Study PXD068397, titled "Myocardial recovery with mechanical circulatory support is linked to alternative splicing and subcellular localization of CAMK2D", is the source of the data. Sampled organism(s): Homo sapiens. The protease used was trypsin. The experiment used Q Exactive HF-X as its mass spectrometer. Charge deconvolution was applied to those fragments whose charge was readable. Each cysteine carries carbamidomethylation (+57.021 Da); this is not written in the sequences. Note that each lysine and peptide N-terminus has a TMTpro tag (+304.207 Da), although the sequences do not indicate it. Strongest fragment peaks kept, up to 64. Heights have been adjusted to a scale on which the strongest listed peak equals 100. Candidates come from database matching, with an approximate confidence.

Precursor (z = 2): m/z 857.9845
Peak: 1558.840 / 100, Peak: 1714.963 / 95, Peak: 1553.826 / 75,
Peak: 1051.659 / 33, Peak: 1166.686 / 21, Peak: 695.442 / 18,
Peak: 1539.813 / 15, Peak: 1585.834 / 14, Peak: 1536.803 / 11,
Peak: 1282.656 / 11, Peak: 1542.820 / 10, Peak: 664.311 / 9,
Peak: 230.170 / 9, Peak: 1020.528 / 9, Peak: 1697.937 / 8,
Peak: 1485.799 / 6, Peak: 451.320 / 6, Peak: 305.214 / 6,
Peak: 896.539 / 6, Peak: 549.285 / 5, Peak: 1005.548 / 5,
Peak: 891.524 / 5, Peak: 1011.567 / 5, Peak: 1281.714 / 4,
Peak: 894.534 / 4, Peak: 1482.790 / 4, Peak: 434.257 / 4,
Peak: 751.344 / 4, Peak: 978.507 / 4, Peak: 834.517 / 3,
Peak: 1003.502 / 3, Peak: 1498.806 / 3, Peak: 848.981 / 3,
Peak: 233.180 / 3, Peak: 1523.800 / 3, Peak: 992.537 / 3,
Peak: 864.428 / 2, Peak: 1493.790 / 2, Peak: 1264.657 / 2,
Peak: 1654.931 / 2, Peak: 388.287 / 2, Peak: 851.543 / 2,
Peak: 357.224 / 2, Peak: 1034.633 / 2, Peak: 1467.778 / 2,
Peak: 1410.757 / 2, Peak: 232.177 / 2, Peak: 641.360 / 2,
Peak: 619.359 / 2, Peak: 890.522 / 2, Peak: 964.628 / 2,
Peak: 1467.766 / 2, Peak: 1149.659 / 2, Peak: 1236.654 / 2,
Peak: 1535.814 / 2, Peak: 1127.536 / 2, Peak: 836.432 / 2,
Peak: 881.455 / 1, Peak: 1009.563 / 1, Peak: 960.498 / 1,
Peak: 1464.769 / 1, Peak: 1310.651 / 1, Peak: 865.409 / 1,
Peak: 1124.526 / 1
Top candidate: EDDSIRPFK (99%)
Modifications: only the fixed ones
Calculated monoisotopic mass: 1713.9547 Da
Explained intensity: 43%
Bonds covered: 7 of 8
Protein: Epoxide hydrolase 1 (EPHX1, P07099)
Protein's organism: Homo sapiens
Precursor neutral mass: 1713.954 Da
Stretches of unproven order: P7-F8
Ions assigned:
| m/z | ion |
|---|---|
| 451.320 | y1 +K |
| 695.442 | y3 +PF |
| 851.543 | y4 +R |
| 964.628 | y5 +I |
| 1051.659 | y6 +S |
| 1166.686 | y7 +D |
| 1281.714 | y8 +D |
| 641.360 | y8^2 |
| 434.257 | b1 +E |
| 549.285 | b2 +D |
| 664.311 | b3 +D |
| 751.344 | b4 +S |
| 864.428 | b5 +I |
| 1020.528 | b6 +R |
| 1264.657 | b8 +PF |
| 834.517 | y4-17 |
| 1034.633 | y6-17 |
| 1149.659 | y7-17 |
| 1003.502 | b6-17 |
| 836.432 | a5 |
| 992.537 | a6 |
| 1236.654 | a8 |
| 848.981 | p-18^2 |
| 1714.963 | p |
| 357.224 | int(SIR) |
| 305.214 | cleaved tag |